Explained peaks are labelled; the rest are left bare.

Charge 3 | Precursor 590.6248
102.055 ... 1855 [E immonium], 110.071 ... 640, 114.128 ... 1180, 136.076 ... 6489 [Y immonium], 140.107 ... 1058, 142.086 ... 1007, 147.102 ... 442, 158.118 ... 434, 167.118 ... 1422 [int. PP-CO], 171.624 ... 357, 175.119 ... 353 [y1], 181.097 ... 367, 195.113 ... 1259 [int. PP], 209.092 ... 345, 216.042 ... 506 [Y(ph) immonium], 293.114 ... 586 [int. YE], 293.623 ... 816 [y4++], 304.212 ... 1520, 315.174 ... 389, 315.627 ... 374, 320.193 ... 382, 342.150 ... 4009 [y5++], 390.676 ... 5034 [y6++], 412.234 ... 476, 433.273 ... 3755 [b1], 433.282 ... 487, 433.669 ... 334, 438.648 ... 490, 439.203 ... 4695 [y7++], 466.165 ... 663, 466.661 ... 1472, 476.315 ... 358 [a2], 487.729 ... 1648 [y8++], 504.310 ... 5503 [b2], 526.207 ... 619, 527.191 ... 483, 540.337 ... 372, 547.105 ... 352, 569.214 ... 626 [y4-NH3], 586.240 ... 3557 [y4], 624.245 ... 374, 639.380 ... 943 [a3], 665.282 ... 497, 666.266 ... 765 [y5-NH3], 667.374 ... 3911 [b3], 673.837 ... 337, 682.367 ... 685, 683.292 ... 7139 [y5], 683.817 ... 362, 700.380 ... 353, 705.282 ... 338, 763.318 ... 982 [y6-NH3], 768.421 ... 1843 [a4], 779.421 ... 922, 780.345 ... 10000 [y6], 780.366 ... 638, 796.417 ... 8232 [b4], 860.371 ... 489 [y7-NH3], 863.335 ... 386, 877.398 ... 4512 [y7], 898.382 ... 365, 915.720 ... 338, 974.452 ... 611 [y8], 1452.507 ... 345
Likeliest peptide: [TMTpro]-QAYEPPPPPAY[Phospho]R, confident, 99%
PTMs: a TMTpro tag on the N-terminus and phosphorylation on Y11
Elemental formula: C73[13C]7H118N17[15N]2O24P
Calculated monoisotopic mass: 1768.8510 Da
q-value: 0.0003
Source protein: Thyroid receptor-interacting protein 6 (TRIP6, Q15654)

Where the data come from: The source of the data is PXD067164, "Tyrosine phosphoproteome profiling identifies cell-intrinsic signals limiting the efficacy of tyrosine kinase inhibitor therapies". Sample: Homo sapiens. enzyme=trypsin. Run on Orbitrap Exploris 480, fragmented with HCD.